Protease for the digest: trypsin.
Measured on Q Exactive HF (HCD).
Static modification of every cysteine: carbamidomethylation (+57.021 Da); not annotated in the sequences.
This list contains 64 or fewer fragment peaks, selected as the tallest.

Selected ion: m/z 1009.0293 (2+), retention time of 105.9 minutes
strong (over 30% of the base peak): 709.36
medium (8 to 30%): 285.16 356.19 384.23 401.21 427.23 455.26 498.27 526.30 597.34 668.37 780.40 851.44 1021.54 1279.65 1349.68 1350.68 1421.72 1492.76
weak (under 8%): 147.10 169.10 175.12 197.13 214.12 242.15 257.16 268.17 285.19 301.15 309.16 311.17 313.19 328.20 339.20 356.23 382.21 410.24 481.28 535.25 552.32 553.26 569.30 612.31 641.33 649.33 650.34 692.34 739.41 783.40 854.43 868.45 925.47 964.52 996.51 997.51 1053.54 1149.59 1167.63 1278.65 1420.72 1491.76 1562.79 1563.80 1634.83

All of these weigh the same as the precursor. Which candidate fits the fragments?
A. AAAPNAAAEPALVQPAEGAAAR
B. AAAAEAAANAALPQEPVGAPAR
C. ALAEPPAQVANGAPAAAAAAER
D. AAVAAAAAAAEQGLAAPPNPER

Candidate D. Count of matched b and y ions: 3 for A, 6 for B, 2 for C and 25 for D.

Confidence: 99%
Fragment assignments: y6 709.36, b7 526.30, b8 597.34, y7 780.40, b6 455.26, b9 668.37, internal AAAA 285.16, y3 401.21, y13 13C 1350.68, y14 13C 1421.72, b5 384.23, y13 1349.68, y10 1021.54, y8 851.44, y15 13C 1492.76, y12 13C 1279.65, y1 175.12, b4 313.19, y6-NH3 692.34, b3 242.15, y14 1420.72, y12 1278.65, y15 1491.76, internal AAA 214.12, y11 1149.59, b10 739.41, internal AP 169.10, b13 1053.54, y5 612.31, internal PPNPE 535.25, y16 1562.79, b11 868.45, internal PPN 309.16, y9 964.52, a5 356.23, a4 285.19, b12 13C 997.51, b12 996.51